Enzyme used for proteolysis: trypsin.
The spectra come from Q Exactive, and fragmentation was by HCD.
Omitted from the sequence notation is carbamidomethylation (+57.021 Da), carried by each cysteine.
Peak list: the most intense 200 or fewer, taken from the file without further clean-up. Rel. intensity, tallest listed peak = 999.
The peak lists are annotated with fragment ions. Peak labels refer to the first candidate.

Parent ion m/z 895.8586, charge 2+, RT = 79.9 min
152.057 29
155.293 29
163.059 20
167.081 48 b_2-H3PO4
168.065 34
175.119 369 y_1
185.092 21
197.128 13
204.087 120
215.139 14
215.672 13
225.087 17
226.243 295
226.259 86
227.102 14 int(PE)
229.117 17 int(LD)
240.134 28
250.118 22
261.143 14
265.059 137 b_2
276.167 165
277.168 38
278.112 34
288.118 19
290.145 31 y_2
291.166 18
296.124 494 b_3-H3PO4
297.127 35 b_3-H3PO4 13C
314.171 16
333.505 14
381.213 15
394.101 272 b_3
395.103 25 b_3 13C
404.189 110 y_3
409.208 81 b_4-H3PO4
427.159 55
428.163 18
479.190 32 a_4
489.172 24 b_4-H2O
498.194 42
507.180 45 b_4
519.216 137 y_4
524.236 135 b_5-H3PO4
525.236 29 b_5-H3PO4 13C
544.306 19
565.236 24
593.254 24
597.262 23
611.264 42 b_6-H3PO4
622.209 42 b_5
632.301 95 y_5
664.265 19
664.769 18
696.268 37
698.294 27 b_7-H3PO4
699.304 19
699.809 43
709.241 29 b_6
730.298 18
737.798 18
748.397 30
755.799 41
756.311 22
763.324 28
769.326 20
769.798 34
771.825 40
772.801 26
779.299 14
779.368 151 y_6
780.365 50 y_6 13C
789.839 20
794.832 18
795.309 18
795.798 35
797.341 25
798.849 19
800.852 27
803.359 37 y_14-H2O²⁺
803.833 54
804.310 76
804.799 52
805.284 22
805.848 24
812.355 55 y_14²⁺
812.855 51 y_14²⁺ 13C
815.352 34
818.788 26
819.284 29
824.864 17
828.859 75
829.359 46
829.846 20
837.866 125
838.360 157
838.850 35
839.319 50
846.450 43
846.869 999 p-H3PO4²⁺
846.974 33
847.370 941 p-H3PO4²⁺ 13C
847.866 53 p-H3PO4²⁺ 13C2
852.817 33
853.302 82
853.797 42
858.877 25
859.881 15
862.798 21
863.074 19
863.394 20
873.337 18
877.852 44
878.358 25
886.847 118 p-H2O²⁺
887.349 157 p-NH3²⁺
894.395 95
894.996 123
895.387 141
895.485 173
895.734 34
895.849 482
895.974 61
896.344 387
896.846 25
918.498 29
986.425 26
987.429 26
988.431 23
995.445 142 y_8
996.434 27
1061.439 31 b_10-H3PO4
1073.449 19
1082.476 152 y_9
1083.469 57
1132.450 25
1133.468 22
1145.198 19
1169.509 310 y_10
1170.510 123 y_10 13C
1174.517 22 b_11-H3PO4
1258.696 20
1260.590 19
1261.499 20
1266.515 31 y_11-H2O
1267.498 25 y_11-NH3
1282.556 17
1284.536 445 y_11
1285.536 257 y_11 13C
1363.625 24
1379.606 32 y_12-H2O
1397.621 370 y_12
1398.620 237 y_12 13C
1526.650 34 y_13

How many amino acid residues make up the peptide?
Peptide length = 15 residues.

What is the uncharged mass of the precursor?
1789.703 Da; that is (m/z − 1.00728) times 2.

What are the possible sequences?
S[Phospho]PELDSSTDFLDNDR
ID confidence: 99%

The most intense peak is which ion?
m/z: 846.869 | Ion: p-H3PO4²⁺ | Description: the whole peptide after loss of phosphoric acid

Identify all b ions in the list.
b2, b3, b4, b5 and b6.

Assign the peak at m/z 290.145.
m/z 290.145 is y_2: the last 2 residues (DR), charge 1+.